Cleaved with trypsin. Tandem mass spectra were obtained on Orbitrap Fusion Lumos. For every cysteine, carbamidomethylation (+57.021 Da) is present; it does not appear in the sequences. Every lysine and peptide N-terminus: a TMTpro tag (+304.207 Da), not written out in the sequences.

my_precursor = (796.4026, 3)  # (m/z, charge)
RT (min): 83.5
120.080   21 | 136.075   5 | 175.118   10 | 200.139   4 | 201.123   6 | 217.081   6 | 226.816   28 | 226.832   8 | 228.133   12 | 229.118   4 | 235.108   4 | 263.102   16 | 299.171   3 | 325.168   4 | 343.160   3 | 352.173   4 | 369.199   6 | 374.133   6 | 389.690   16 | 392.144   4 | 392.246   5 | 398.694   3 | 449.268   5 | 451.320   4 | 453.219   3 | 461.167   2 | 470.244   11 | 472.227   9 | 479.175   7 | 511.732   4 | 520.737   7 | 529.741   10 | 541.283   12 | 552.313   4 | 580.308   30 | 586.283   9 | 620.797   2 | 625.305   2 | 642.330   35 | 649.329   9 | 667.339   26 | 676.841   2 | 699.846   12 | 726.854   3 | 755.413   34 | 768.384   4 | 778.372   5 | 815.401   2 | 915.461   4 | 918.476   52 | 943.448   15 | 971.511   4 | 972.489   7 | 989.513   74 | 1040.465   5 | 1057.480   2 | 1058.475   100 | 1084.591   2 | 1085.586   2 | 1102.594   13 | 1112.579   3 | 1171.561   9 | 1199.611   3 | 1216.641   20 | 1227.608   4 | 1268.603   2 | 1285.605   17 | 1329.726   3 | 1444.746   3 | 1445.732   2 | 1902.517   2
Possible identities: {"SGMSEFDINIAYLTATGHR": "moderate", "SGMSEFDINLAYLTATGHR": "very weak"}
Annotation (best match): 120.080 [immonium F], 136.075 [immonium Y], 175.118 [y1], 200.139 [int. IN-CO], 201.123 [int. DI-CO], 217.081 [int. SE], 228.133 [int. IN], 229.118 [int. DI], 235.108 [int. AY], 263.102 [int. FD], 299.171 [int. NIA], 343.160 [int. DIN], 352.173 [y3-NH3], 369.199 [y3], 374.133 [int. EFD-H2O], 392.144 [int. EFD], 392.246 [b1], 449.268 [b2], 453.219 [y4-NH3], 470.244 [y4], 479.175 [int. SEFD], 541.283 [y5], 552.313 [a3], 580.308 [b3], 625.305 [y6-NH3], 642.330 [y6], 649.329 [b4-H2O], 667.339 [b4], 755.413 [y7], 778.372 [b5-H2O], 918.476 [y8], 943.448 [b6], 971.511 [y9-H2O], 972.489 [y9-NH3], 989.513 [y9], 1040.465 [b7-H2O], 1058.475 [b7], 1084.591 [y10-H2O], 1085.586 [y10-H2O M+1], 1102.594 [y10], 1171.561 [b8], 1199.611 [y11-NH3], 1216.641 [y11], 1285.605 [b9], 1329.726 [y12], 1444.746 [y13]